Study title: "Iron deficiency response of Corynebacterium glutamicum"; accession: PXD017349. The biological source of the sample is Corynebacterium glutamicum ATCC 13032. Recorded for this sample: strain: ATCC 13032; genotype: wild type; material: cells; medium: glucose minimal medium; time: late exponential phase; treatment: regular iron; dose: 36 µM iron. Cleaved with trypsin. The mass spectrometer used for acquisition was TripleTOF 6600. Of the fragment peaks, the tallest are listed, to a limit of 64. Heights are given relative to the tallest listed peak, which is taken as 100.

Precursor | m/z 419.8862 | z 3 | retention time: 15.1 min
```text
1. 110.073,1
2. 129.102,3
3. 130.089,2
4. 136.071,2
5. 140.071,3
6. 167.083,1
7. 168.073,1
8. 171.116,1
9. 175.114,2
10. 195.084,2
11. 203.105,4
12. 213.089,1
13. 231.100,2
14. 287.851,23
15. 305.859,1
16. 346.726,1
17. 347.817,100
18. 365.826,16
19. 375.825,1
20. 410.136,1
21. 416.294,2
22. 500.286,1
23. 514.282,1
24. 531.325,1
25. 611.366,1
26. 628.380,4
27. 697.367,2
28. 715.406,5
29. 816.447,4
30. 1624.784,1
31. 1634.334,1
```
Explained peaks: y3 at 416.294; y4 at 531.325; y5 at 628.380; y6 at 715.406; y7 at 816.447; y9^2 at 514.282; b2 at 231.100; y1-H2O at 129.102; y1-NH3 at 130.089; b2-H2O at 213.089; a2 at 203.105
Candidate: TENPTSPDRLK
ID confidence: 0.90
Calculated mass: 1256.6361 Da
Intensity explained: 14%
Bonds covered: 6 of 10
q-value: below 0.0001
Protein: branched-chain-amino-acid transaminase (Cgl2204, Q79VE5)
Protein positions: 23-33
Species: Corynebacterium glutamicum
Stretches of unproven order: T1-E2, N3-P4, R9-K11